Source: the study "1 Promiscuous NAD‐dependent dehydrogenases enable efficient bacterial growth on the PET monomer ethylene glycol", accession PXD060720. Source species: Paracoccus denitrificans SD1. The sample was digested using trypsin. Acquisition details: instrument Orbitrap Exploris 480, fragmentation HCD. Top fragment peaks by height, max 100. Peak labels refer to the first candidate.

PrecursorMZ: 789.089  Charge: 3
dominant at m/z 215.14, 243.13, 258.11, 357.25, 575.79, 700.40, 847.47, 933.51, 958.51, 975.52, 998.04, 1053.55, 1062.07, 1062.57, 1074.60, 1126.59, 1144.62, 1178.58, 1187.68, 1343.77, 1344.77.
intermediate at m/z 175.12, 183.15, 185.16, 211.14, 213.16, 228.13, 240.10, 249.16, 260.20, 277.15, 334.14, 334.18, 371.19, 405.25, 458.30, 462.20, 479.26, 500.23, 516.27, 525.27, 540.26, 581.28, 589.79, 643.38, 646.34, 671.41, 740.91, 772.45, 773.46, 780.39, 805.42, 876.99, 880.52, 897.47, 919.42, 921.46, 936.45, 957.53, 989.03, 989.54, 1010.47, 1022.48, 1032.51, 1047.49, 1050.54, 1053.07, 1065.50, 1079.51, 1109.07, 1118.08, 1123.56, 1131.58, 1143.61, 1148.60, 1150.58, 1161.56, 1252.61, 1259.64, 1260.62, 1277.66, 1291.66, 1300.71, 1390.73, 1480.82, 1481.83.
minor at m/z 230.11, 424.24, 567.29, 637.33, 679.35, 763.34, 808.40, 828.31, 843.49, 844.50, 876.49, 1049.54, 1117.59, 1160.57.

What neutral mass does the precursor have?
2364.245 Da; that is (m/z − 1.00728) times 3.

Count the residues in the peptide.
Residues: 22.

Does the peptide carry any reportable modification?
No modifications to list.

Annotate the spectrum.
260.20 (y2), 357.25 (y3), 458.30 (y4), 643.38 (y6), 700.40 (y7), 847.47 (y8), 424.24 (y8^2), 975.52 (y9), 1074.60 (y10), 1187.68 (y11), 1343.77 (y13), 1480.82 (y14), 740.91 (y14^2), 876.49 (y17^2), 933.51 (y18^2), 998.04 (y19^2), 1062.07 (y20^2), 1126.59 (y21^2), 243.13 (b2), 371.19 (b3), 500.23 (b4), 1022.48 (b9), 1079.51 (b10), 540.26 (b10^2), 1178.58 (b11), 589.79 (b11^2), 1291.66 (b12), 646.34 (b12^2), 1390.73 (b13), 958.51 (y9-17), 479.26 (y9-18^2), 989.03 (y19-18^2), 1053.07 (y20-18^2), 1117.59 (y21-18^2), 1118.08 (y21-17^2), 1160.57 (b11-18), 1161.56 (b11-17), 581.28 (b11-17^2), 637.33 (b12-18^2), 215.14 (a2), 1150.58 (a11), 183.15 (int PL-28), 185.16 (int VI-28), 211.14 (int PL), 213.16 (int VI), 228.13 (int VQ), 230.11 (int QT), 240.10 (int EQ-18), 258.11 (int EQ), 989.54 (y19-18^2 13C), 1062.57 (y20^2 13C), 1344.77 (y13 13C), 1481.83 (y14 13C)

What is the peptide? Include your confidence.
IEQENGTLHGVIVQFGGQTPLK
Match probability: 99%
Other possibilities: none

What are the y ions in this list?
y2, y3, y4, y6, y7, y8, y9, y10, y11, y13, y14, y17, y18, y19, y20 and y21.

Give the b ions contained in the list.
b2, b3, b4, b9, b10, b11, b12 and b13.

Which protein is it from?
Carbamoyl phosphate synthase large chain (carB, A1B380), residues 647 to 668.